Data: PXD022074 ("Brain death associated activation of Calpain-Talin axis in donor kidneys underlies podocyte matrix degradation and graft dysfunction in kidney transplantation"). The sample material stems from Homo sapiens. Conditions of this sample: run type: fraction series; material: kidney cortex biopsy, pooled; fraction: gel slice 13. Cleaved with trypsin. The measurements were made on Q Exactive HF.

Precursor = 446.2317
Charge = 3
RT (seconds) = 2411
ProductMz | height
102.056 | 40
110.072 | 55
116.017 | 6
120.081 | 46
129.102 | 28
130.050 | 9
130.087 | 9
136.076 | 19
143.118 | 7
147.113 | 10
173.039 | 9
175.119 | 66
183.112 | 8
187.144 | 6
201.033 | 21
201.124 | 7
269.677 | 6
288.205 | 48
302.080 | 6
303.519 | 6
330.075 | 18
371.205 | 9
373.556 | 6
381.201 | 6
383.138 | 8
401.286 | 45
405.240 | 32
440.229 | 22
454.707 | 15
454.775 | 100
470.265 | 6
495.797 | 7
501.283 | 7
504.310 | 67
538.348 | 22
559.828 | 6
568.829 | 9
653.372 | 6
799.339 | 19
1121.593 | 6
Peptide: C[+39.9949]GEVVRDHIIR
Confidence: leaning
Fragment annotation:
- 454.775: y7^2
- 504.310: y8^2
- 175.119: y1
- 110.072: immonium H
- 288.205: y2
- 401.286: y3
- 102.056: immonium E
- 405.240: y6^2
- 538.348: y4
- 440.229: precursor-H2O^3
- 201.033: b2
- 799.339: b7
- 330.075: b3
- 568.829: y9^2
- 173.039: a2
- 371.205: VRD internal
- 495.797: y8-NH3^2
- 559.828: y9-H2O^2
- 269.677: y4^2
- 302.080: a3
- 653.372: y5
- 116.017: a1